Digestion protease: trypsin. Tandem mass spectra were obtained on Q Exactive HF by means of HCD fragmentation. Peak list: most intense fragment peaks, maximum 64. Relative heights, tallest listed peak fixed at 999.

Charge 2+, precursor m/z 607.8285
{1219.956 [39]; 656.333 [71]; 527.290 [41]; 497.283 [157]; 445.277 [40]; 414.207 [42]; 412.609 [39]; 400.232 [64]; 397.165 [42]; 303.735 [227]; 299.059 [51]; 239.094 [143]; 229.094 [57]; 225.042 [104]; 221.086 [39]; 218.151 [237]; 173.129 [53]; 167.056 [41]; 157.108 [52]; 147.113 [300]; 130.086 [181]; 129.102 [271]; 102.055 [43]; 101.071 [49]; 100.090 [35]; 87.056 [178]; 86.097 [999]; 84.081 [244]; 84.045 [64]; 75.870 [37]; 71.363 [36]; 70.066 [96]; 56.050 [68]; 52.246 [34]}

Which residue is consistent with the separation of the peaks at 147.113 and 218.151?
That is a gap of 71.038, so it matches alanine (A) (residue mass 71.037).

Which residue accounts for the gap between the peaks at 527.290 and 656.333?
Subtraction gives 129.043, which matches the residue mass of glutamate (E) (129.043).

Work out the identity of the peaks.
y1 = 147.113, y2 = 218.151, y4 = 445.277, b3 = 414.207, b4 = 527.290, b5 = 656.333, y1-H2O = 129.102, y1-NH3 = 130.086, int NN = 229.094, Imm-E-H2O = 84.045, Imm-K-NH3 = 84.081, Imm-L/I = 86.097, Imm-N = 87.056, Imm-Q = 101.071, Imm-E = 102.055

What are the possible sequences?
RQELENNLAK
Estimated confidence: almost certain
Other contenders: none